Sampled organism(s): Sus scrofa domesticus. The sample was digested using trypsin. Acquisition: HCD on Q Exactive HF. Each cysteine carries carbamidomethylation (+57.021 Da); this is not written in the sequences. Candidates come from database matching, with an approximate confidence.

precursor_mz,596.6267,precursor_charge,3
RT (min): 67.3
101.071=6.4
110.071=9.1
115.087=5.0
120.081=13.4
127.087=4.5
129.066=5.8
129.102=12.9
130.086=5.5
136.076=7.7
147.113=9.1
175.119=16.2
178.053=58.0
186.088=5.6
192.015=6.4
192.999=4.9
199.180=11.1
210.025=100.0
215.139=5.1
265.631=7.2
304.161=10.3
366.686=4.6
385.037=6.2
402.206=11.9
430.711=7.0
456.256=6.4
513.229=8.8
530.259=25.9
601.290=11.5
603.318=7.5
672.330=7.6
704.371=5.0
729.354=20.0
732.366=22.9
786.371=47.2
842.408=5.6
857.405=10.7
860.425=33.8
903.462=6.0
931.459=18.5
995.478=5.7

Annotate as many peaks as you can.
y8 = 786.371 | b8 = 860.425 | y4 = 530.259 | b6 = 732.366 | y7 = 729.354 | b9 = 931.459 | y1 = 175.119 | imm F = 120.081 | b7++ = 402.206 | y5 = 601.290 | y9 = 857.405 | y2 = 304.161 | y4-NH3 = 513.229 | y6 = 672.330 | b5 = 603.318 | y4++ = 265.631 | b8++ = 430.711 | int. AG-CO = 101.071 | b4 = 456.256 | a9 = 903.462 | int. AG = 129.066 | b8-H2O = 842.408 | int. AGG = 186.088 | a6 = 704.371 | b6++ = 366.686 | b2-NH3++ = 127.087

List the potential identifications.
RLDAFEAGAAGGAAPEER
ID confidence: 0.99
Competing matches: none close